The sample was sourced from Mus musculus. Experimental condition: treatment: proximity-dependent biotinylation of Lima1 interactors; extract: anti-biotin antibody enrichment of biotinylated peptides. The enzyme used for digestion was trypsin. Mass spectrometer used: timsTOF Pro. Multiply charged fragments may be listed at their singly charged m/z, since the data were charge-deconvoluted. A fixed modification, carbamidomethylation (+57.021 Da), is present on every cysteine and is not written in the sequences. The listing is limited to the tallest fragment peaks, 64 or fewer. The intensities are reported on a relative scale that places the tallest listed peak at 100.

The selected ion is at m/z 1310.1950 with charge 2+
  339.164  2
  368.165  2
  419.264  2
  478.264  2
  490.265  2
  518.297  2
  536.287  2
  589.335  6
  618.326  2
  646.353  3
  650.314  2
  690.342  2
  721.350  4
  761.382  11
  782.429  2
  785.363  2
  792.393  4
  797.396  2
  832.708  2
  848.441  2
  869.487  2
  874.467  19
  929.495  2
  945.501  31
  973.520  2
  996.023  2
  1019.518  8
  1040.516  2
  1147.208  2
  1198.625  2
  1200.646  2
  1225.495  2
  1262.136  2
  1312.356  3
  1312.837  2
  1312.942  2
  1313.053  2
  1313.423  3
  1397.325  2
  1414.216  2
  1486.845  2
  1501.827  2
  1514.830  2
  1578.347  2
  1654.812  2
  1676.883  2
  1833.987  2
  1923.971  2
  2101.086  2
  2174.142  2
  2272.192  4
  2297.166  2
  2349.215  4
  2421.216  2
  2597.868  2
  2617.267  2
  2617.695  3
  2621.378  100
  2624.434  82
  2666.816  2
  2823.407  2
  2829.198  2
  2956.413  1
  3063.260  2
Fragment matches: y5 at 650.314, y6 at 721.350, y7 at 792.393, y10 at 1019.518, y23 at 2272.192, b5 at 518.297, b6 at 589.335, b7 at 646.353, b8 at 761.382, b9 at 874.467, b10 at 945.501
Peptide call: LAYVAAGDLAPINAFIGGLAAQEVM(ox)K - probable, 90%
PTMs: oxidation on M25 | Elemental formula: C119H191N29O35S | Calculated mass: 2618.3778 Da | Mass error: -0.9 ppm | Intensity explained: 25% | Cleavages seen: 11 of 25 | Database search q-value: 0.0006 | Protein: Ubiquitin-like modifier-activating enzyme 1 (Uba1, Q02053) | Precursor neutral mass: 2618.375 Da